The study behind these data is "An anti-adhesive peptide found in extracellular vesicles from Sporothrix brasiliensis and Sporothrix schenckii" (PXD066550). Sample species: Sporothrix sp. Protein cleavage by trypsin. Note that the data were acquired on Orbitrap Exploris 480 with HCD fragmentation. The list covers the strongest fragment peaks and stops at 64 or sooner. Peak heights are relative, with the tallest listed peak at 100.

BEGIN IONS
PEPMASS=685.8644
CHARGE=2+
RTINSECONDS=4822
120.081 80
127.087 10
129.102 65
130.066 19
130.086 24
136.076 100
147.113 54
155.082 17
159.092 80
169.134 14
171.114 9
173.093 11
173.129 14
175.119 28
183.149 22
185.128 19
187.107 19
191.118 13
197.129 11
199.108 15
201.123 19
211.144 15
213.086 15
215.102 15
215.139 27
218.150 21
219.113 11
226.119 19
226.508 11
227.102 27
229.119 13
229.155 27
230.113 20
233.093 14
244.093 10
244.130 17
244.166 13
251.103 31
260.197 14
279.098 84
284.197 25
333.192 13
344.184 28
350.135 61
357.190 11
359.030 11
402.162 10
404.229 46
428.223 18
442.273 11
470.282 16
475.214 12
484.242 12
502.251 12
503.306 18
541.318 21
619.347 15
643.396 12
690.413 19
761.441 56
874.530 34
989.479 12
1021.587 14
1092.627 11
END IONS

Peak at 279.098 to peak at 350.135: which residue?
Measured gap 71.037 versus residue mass 71.037: a match to alanine (A).

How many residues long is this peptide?
12 residues in total.

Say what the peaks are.
120.081 is imm F, 129.102 is y1-H2O, 130.086 is y1-NH3, 136.076 is imm Y, 147.113 is y1, 251.103 is a2, 260.197 is y2, 279.098 is b2, 344.184 is int. ETL, 350.135 is b3, 761.441 is y7, 874.530 is y8, 1021.587 is y9, 1092.627 is y10

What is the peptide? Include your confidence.
YDAFIASETLIK
Reliability: near certain